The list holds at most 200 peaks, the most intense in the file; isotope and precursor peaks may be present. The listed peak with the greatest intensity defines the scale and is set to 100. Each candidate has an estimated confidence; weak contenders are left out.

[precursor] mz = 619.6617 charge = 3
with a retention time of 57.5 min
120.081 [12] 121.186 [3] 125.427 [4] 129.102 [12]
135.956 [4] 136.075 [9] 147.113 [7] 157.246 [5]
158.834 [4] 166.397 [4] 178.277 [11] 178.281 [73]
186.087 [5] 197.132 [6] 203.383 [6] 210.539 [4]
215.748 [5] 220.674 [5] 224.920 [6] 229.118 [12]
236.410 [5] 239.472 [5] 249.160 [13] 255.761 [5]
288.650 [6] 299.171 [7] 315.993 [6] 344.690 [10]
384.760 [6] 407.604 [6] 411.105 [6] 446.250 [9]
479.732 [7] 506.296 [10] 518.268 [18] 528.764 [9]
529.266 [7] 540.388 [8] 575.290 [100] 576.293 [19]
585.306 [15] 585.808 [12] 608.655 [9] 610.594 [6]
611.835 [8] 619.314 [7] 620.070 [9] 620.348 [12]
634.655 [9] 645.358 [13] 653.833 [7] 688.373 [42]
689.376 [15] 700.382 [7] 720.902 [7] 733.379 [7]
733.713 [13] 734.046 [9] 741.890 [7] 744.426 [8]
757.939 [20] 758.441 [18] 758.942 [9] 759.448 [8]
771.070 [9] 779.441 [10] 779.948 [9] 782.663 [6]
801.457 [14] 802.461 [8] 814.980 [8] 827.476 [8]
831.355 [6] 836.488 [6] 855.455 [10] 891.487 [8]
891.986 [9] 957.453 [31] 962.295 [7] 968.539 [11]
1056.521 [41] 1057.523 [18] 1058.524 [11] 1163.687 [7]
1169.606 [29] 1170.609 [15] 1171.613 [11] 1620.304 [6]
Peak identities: y5 = 518.268 | y6 +G = 575.290 | y7 +L = 688.373 | y7^2 = 344.690 | y8 +I = 801.457 | b8 = 957.453 | b9 +V = 1056.521 | b9^2 = 528.764 | b10 +I = 1169.606 | b10^2 = 585.306 | b9^2 iso1 = 529.266 | y6 iso1 = 576.293 | b10^2 iso1 = 585.808 | y7 iso1 = 689.376 | y8 iso1 = 802.461 | b9 iso1 = 1057.523 | b9 iso2 = 1058.524 | b10 iso1 = 1170.609 | b10 iso2 = 1171.613
Candidate: KLEDQVDEVILGNATGR
Probability: 90%
Other candidates: none close
Modified residues: none
Calculated monoisotopic mass: 1855.9640 Da
Intensity explained: 41%
Cleavages seen: 5 of 16
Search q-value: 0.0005
Measured neutral mass: 1855.963 Da
Order taken from the database: K1-E8, N13-R17

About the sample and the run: Biological source: Bacillus subtilis subsp. subtilis str. 168. The sample: strain: 168; material: cells, soluble proteome; treatment: in-cell crosslinking with DSSO; extract: crosslinked peptides enriched by cation exchange and size exclusion chromatography. The peptides come from proteins digested with trypsin. The peptides were measured on Orbitrap Fusion Lumos.